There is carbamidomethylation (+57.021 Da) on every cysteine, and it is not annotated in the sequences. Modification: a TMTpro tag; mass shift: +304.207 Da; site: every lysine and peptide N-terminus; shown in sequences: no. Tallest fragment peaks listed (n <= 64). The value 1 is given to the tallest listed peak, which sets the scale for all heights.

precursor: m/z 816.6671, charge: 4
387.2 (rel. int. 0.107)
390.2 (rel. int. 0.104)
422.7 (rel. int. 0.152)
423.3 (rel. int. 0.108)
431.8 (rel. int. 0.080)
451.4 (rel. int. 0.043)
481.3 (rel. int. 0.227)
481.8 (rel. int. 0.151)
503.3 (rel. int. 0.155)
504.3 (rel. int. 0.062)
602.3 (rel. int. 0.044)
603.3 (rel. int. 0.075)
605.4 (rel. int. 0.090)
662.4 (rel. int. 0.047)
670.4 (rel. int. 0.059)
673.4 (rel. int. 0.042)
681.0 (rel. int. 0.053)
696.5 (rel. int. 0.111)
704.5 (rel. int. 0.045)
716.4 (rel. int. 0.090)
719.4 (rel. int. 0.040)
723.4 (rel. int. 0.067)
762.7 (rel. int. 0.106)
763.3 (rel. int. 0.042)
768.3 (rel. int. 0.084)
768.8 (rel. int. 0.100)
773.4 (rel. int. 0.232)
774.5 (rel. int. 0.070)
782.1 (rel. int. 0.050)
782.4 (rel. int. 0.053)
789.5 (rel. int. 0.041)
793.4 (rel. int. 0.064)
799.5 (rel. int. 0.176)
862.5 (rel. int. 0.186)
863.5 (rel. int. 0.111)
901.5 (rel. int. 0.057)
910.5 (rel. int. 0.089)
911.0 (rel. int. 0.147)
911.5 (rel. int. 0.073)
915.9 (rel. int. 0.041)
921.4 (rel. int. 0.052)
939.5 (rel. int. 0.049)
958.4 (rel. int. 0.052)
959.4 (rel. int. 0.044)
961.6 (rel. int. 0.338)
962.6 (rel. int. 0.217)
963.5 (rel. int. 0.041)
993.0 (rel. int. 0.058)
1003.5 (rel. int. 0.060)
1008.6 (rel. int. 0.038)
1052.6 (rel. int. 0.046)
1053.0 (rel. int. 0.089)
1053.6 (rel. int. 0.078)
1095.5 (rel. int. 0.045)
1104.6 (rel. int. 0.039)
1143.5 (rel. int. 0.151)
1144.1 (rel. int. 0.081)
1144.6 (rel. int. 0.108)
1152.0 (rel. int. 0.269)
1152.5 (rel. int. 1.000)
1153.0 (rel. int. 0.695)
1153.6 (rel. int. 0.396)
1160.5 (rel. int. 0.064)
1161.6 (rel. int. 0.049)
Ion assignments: 390.2: y3 | 481.3: b7^2+ | 503.3: y4 | 504.3: y4 iso1 | 602.3: y5 | 605.4: b3 | 673.4: y6 | 704.5: b4 | 773.4: b5-H2O | 774.5: b5-H2O iso1 | 862.5: b6 | 863.5: b6 iso1 | 911.0: b14^2+ | 961.6: b7 | 962.6: b7 iso1 | 1053.0: b18^2+ | 1152.5: y22^2+ | 1160.5: y11 | 1161.6: y11 iso1
Potential peptides:
  WGGVSAVPYEELNLGGAVGDDAEAVLTNR [0.90]
Calculated mass: 3262.6431 Da
Cleavages seen: 10 of 28
From protein: Purine nucleoside phosphorylase (KY5_2061c, A0A291Q5T4)
Position in protein: 19-47
Organism: Streptomyces formicae

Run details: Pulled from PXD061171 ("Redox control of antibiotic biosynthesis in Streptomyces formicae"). Species of origin: Streptomyces formicae. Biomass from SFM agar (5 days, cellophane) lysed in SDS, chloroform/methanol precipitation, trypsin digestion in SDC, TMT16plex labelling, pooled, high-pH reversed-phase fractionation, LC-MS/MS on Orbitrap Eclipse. Proteolysis was carried out with trypsin. Instrument: Orbitrap Eclipse, CID. Fragment tolerance: 0.5 m/z.